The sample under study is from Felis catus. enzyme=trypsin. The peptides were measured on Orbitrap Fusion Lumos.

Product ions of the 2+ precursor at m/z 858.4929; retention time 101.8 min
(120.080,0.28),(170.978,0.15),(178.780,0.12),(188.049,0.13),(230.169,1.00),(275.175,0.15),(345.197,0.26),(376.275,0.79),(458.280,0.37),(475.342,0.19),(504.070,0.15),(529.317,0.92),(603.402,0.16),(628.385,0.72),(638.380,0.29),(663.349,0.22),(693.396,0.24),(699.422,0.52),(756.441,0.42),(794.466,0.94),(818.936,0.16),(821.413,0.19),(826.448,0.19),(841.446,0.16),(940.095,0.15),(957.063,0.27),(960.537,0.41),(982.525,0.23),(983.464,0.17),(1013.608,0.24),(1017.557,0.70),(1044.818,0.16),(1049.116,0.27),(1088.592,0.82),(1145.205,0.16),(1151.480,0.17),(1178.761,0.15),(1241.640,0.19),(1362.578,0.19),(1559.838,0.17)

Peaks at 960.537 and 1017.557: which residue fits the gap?
Gap: 57.020 | Match: glycine (G) | Residue mass: 57.021

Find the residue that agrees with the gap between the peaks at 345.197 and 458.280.
The match is leucine or isoleucine (L/I): gap 113.083, residue mass 113.084.

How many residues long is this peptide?
The peptide has 12 residues.

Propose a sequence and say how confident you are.
[+229.1629]-DLAVAGPEMQVK[+229.1629], probability 99%

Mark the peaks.
230.169 (tag ion); 345.197 (b1); 376.275 (y1); 458.280 (b2); 475.342 (y2); 529.317 (b3); 603.402 (y3); 628.385 (b4); 699.422 (b5); 756.441 (b6); 960.537 (y6); 1017.557 (y7); 1088.592 (y8); 1241.640 (b10)

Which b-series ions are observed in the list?
b1, b2, b3, b4, b5, b6 and b10.